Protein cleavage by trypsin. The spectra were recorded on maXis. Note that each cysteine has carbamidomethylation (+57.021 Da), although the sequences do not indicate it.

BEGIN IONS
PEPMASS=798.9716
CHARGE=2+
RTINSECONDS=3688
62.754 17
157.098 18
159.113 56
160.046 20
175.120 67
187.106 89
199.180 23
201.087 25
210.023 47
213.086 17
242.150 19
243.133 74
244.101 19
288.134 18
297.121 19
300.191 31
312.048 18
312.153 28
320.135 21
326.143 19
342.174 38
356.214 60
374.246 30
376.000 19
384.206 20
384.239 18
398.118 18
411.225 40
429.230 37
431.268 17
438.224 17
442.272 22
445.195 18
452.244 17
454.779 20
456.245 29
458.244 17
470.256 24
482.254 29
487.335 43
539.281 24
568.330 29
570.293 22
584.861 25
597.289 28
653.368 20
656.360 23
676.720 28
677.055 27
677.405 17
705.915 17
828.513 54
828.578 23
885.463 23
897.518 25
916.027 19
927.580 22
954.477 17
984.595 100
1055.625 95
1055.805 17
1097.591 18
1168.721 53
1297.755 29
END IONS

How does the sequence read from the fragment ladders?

The precursor at m/z 798.9716, charge 2+, has a neutral mass of 1595.929 Da.

y ladder from the C-terminus, baseline water + proton = 19.018:
y1 175.120: +156.102 = R
y3 374.246: +199.126 = a gap, perhaps A + K
y4 487.335: +113.089 = L/I
y(n) 828.513: +341.178 = an unassigned stretch
y(n) 927.580: +99.067 = V
y(n) 984.595: +57.015 = G
y(n) 1055.625: +71.030 = A
y(n) 1168.721: +113.096 = L/I
y(n) 1297.755: +129.034 = E
How far from the last y ion to MH+? 299.18 = a gap, perhaps L/I + W

b ions in order from the N-terminus, measured from a proton (1.007):
b(n) 187.106: +186.099 = a gap, perhaps W, or S + V
b(n) 300.191: +113.085 = L/I
b(n) 429.230: +129.039 = E
b(n) 897.518: +468.288 = an unassigned stretch

Between the cleavages of b 897.518 and y 828.513, by the precursor mass: 128.09 = Q
Between the cleavages of b 897.518 and y 487.335, by the precursor mass: 213.09 = an unassigned stretch

Combined: {186.099}LELAGVQ{213.09}L{199.126}R. These steps give only the mass of each gap. Read L as L or I.

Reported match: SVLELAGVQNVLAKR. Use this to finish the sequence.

SV weighs 186.100, for the gap of 186.099.
NV weighs 213.111, for the gap of 213.09.
AK weighs 199.132, for the gap of 199.126.
Calculated mass 1595.936 Da; observed 1595.929 Da.

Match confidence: high
Peak labels:
  175.120 y_1
  374.246 y_3
  487.335 y_4
  828.513 y_7
  927.580 y_8
  984.595 y_9
  1055.625 y_10
  1168.721 y_11
  584.861 y_11 2+
  1297.755 y_12
  705.915 y_13 2+
  187.106 b_2
  300.191 b_3
  429.230 b_4
  897.518 b_9
  411.225 b_4-H2O
  159.113 a_2
  157.098 GV internal
  242.150 LAG internal
  243.133 LE internal